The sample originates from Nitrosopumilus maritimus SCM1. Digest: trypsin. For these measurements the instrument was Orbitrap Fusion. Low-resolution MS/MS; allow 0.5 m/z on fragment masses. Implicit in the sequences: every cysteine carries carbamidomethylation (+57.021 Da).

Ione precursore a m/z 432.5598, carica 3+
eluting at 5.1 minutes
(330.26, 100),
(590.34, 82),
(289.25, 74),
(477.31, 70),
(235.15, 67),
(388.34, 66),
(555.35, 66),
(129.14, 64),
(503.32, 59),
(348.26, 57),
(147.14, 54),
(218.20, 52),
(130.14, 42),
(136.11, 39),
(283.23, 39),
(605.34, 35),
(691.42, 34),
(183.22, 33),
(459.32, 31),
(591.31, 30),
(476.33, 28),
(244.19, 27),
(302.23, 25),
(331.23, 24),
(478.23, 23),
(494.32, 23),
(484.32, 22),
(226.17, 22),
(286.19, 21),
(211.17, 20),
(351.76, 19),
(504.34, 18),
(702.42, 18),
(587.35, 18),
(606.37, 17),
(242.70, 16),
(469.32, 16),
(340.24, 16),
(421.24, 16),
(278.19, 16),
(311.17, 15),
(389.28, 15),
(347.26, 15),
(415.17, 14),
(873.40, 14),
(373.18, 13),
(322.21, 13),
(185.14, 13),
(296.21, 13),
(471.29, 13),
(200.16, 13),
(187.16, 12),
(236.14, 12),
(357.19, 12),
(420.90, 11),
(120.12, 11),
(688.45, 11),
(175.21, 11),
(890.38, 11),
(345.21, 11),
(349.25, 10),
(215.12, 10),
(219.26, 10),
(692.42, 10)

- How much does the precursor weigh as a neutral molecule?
  From (m/z − 1.00728) × 3 we get 1294.658 Da.

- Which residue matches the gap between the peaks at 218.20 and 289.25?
  The difference is 71.05, which corresponds to alanine (A), residue mass 71.04.

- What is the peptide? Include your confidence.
  HPIEQTSDVAAK (0.99)

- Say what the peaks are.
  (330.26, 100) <b(3)-H2O>,
(590.34, 82) <y(6)>,
(289.25, 74) <y(3)>,
(477.31, 70) <b(4)>,
(235.15, 67) <b(2)>,
(388.34, 66) <y(4)>,
(555.35, 66) <?>,
(129.14, 64) <y(1)-H2O>,
(503.32, 59) <y(5)>,
(348.26, 57) <b(3)>,
(147.14, 54) <y(1)>,
(218.20, 52) <y(2)>,
(130.14, 42) <?>,
(136.11, 39) <?>,
(283.23, 39) <?>,
(605.34, 35) <b(5)>,
(691.42, 34) <y(7)>,
(183.22, 33) <?>,
(459.32, 31) <b(4)-H2O>,
(591.31, 30) <y(6) 13C>,
(476.33, 28) <?>,
(244.19, 27) <?>,
(302.23, 25) <?>,
(331.23, 24) <?>,
(478.23, 23) <b(4) 13C>,
(494.32, 23) <?>,
(484.32, 22) <?>,
(226.17, 22) <?>,
(286.19, 21) <?>,
(211.17, 20) <?>,
(351.76, 19) <?>,
(504.34, 18) <?>,
(702.42, 18) <?>,
(587.35, 18) <b(5)-H2O>,
(606.37, 17) <b(5) 13C>,
(242.70, 16) <?>,
(469.32, 16) <?>,
(340.24, 16) <?>,
(421.24, 16) <?>,
(278.19, 16) <?>,
(311.17, 15) <?>,
(389.28, 15) <y(4) 13C>,
(347.26, 15) <?>,
(415.17, 14) <?>,
(873.40, 14) <?>,
(373.18, 13) <?>,
(322.21, 13) <?>,
(185.14, 13) <?>,
(296.21, 13) <?>,
(471.29, 13) <?>,
(200.16, 13) <y(2)-H2O>,
(187.16, 12) <?>,
(236.14, 12) <?>,
(357.19, 12) <?>,
(420.90, 11) <?>,
(120.12, 11) <?>,
(688.45, 11) <?>,
(175.21, 11) <?>,
(890.38, 11) <?>,
(345.21, 11) <?>,
(349.25, 10) <?>,
(215.12, 10) <?>,
(219.26, 10) <?>,
(692.42, 10) <y(7) 13C>

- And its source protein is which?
  Myo-inositol-1-phosphate synthase (Nmar_0649, A9A3B6), residues 343 to 354.